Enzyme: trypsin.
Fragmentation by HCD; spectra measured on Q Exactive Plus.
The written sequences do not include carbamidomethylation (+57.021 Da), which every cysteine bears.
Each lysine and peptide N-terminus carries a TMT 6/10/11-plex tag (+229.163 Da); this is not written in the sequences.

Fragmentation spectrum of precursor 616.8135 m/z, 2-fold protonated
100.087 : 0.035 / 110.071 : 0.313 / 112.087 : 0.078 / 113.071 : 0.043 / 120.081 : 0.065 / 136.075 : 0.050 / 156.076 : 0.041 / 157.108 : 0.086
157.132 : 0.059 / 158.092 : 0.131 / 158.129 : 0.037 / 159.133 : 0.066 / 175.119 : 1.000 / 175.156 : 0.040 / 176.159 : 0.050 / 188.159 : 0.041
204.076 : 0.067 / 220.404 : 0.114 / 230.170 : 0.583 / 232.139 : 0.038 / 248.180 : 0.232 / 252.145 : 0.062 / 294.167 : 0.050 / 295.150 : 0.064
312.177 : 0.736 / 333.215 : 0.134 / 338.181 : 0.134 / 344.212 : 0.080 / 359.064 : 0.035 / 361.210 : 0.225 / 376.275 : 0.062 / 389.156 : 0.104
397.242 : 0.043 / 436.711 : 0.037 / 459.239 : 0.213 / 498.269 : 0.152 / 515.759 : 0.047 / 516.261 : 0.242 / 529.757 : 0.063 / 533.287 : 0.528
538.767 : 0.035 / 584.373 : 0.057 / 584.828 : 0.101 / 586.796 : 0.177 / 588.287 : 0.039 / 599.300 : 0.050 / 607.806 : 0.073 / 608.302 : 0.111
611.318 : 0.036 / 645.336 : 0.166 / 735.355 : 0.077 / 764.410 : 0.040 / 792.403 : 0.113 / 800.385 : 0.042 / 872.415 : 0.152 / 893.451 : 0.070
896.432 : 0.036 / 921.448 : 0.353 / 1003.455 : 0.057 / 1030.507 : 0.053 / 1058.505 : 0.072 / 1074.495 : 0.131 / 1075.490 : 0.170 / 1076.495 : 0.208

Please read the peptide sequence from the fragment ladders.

The precursor has m/z 616.8135 and charge 2+, which gives a neutral mass of 1231.612 Da.

Reading from the C-terminal end, the y series starts at water plus a proton (19.018):
y1 175.119: +156.101 = R
y2 312.177: +137.058 = H
y4 588.287: +276.110 = a gap that could be E + F
y5 735.355: +147.068 = F
y6 872.415: +137.060 = H
Remainder from the last y ion to MH+: 360.20 = M with the terminal +229.16

b ions read from the N-terminal end; the starting point is a proton (1.007):
b1 361.210: +360.203 = M with the terminal +229.16
b2 498.269: +137.059 = H
b3 645.336: +147.067 = F
b4 792.403: +147.067 = F
b5 921.448: +129.045 = E
b6 1058.505: +137.057 = H
Delta mass, final b ion to full peptide (MH+ minus water): 156.10 = R

matched_peptide = MHFFEHR; calculated_mass = 1231.612 Da.

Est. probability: 99%
Annotation:
y1: 175.119
y2: 312.177
y4: 588.287
y5: 735.355
y6: 872.415
y6^2: 436.711
b1: 361.210
b2: 498.269
b3: 645.336
b4: 792.403
b5: 921.448
b6: 1058.505
b6^2: 529.757
y1-H2O: 157.108
y1-NH3: 158.092
y2-H2O: 294.167
y2-NH3: 295.150
a1: 333.215
a4: 764.410
a5: 893.451
a6: 1030.507
prec-H2O^2: 607.806
prec-NH3^2: 608.302
imm. H: 110.071
imm. R-NH3: 112.087
imm. F: 120.081
cleaved tag: 230.170